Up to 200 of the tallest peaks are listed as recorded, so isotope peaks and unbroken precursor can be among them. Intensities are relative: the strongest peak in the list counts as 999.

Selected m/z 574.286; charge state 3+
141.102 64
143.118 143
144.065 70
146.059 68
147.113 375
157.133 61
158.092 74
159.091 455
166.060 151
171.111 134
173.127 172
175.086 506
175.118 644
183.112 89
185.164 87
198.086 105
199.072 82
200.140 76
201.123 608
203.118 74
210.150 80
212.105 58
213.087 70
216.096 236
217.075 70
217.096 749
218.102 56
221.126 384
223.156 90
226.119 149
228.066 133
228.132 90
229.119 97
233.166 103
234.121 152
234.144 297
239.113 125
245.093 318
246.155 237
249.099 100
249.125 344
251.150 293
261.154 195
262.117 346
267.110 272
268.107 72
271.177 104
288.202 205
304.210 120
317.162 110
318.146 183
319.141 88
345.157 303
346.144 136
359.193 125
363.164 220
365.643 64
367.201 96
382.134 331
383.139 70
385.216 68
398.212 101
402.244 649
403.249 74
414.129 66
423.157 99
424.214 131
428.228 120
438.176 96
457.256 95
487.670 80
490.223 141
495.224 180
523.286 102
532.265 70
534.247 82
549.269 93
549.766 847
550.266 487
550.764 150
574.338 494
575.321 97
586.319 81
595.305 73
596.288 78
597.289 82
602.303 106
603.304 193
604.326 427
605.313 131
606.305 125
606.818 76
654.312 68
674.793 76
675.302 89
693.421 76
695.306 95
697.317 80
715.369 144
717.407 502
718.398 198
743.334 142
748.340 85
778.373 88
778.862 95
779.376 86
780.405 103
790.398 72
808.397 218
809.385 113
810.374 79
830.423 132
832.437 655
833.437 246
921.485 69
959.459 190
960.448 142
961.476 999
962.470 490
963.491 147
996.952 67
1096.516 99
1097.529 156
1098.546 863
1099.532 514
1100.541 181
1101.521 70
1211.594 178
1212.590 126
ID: FNTFIHEDIW[Oxidation]NIR
Confidence in the match: high
Formula: C80H113N21O22; Bonds covered: 11 of 12; From protein: Ribonuclease 4 (RNASE4, P34096); Residues: 70-82; Neutral mass: 1719.836 Da; Order not shown by the fragments: F1-N2
Fragment annotation: 158.09: y1-NH3; 159.09: immonium W; 175.12: y1; 198.09: int. NT-H2O; 200.14: int. NI-CO; 201.12: int. DI-CO; 216.10: int. NT; 223.16: int. IH-CO; 228.13: int. NI; 229.12: int. DI; 234.12: a2; 239.11: int. HE-CO; 245.09: b2-NH3; 249.10: int. HE-H2O; 251.15: int. IH; 262.12: b2; 267.11: int. HE; 271.18: y2-NH3; 288.20: y2; 345.16: b3-H2O; 346.14: b3-NH3; 363.16: b3; 382.13: int. HED; 383.14: int. HED isotope; 385.22: y3-NH3; 402.24: y3; 403.25: y3 isotope; 549.77: y8(2+); 550.27: y8(2+) isotope; 550.76: y8(2+) 2nd isotope; 604.33: y4; 605.31: b5-H2O; 606.31: y9(2+); 717.41: y5; 743.33: b6-NH3; 778.37: y12-H2O(2+); 778.86: y12-NH3(2+); 832.44: y6; 833.44: y6 isotope; 961.48: y7; 1098.55: y8; 1099.53: b9-H2O; 1100.54: b9-H2O isotope; 1211.59: y9; 1212.59: y9 isotope

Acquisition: This one is from Homo sapiens. Conditions of this sample: material: seminal plasma; clinical group: healthy normozoospermic fertile. The enzyme used for digestion was trypsin. MS used: Q Exactive HF.